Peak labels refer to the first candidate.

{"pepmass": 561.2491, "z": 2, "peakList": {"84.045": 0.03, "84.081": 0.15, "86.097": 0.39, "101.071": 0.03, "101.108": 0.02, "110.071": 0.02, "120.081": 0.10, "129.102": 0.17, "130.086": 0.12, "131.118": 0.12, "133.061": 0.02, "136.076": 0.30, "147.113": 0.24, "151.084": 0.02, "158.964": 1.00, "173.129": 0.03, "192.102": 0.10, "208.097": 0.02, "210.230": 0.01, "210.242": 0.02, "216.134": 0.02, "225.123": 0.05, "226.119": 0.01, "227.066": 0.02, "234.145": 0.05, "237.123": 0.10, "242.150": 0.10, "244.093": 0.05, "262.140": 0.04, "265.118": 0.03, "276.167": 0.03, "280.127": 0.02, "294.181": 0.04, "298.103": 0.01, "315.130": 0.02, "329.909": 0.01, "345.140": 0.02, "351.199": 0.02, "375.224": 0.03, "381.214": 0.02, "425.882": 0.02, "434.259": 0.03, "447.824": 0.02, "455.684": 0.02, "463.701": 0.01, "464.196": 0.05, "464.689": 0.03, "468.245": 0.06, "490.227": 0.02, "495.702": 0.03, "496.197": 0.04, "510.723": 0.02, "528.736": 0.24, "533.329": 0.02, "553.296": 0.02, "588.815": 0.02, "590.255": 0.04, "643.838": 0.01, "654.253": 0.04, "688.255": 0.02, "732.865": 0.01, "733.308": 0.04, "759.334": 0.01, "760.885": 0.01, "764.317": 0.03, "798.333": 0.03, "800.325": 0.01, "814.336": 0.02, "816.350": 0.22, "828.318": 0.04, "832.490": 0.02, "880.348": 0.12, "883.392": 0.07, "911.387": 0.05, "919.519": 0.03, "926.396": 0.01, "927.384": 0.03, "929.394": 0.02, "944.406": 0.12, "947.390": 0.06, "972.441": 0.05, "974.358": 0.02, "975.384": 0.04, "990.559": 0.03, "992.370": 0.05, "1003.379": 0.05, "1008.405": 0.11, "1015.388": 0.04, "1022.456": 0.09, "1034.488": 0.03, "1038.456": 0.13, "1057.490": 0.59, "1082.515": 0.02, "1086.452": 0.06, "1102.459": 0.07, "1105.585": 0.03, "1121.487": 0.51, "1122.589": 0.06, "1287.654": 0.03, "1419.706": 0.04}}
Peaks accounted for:
84.045 → imm. Q-NH3
84.081 → imm. K-NH3
86.097 → imm. L/I
101.071 → imm. Q
101.108 → imm. K
120.081 → imm. F
129.102 → y1-H2O
130.086 → y1-NH3
147.113 → y1
225.123 → b2-NH3
242.150 → b2
294.181 → y2
381.214 → y3
468.245 → y4
495.702 → y8-H2O++
496.197 → y8-NH3++
590.255 → b5-CH4SO
654.253 → b5
733.308 → y6
764.317 → b7-CH4SO
800.325 → a7
816.350 → y7-CH4SO
828.318 → b7
880.348 → y7
911.387 → b8-CH4SO
944.406 → y8-CH4SO
947.390 → a8
975.384 → b8
1008.405 → y8
1121.487 → parent
Putative peptide: LQM[+15.9949]QDSSFK, carrying a sodium ion in place of a proton (+21.982 Da) at an undetermined site
Estimated confidence: 90%
Other possibilities: n/a
Neutral mass: 1120.484 Da

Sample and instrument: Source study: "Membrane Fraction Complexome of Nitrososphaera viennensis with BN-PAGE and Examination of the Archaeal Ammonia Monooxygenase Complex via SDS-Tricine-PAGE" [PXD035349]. The sample analysed here came from Nitrososphaera viennensis EN76. The study characterises the membrane protein complexes of the ammonia-oxidizing archaeon Nitrososphaera viennensis to determine the subunit composition of the ammonia monooxygenase (AMO) complex. Membrane proteins from bioreactor-grown cells were separated by blue native PAGE, and gel bands were analysed by proteomics. The main AMO band was further resolved by SDS-Tricine-PAGE, and an AmoC band was digested with trypsin, chymotrypsin or GluC to distinguish AmoC homologs. The sample: strain: EN76; material: membrane fraction; medium: freshwater medium with ammonium chloride and pyruvate; setting: continuous bioreactor culture; extract: n-dodecyl-beta-D-maltoside solubilised membrane proteins, gel bands. Peptides were generated by digestion with trypsin. Which instrument? Q Exactive HF. Fragment peaks have been charge-reduced to 1+ wherever their charge could be determined.